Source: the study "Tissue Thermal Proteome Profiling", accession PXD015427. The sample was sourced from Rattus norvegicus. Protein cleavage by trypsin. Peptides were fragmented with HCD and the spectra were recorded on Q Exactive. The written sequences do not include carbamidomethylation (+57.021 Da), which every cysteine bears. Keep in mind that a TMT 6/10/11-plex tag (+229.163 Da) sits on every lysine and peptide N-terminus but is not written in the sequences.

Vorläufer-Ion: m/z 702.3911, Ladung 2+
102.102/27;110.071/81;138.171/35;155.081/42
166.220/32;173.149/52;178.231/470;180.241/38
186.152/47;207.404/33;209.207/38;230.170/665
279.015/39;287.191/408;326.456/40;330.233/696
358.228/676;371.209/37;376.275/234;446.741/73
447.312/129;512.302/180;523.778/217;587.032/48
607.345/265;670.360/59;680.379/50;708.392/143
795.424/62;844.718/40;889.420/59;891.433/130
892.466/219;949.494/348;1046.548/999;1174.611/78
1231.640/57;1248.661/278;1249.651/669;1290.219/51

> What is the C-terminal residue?
The residue is lysine (K).

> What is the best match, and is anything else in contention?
{"GAPGPSTCAK": "very high, 99%"}

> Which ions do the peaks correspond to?
376.275 → y1
447.312 → y2
607.345 → y3
708.392 → y4
795.424 → y5
892.466 → y6
446.741 → y6(2+)
949.494 → y7
1046.548 → y8
523.778 → y8(2+)
287.191 → b1
358.228 → b2
512.302 → b4
330.233 → a2
155.081 → internal PG
230.170 → whole tag

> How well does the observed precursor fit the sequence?
m/z (calc) = 702.3895; error = +2.3 ppm.

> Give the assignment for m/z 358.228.
m/z 358.228 corresponds to b2, i.e. the first 2 residues (GA), charge 1+.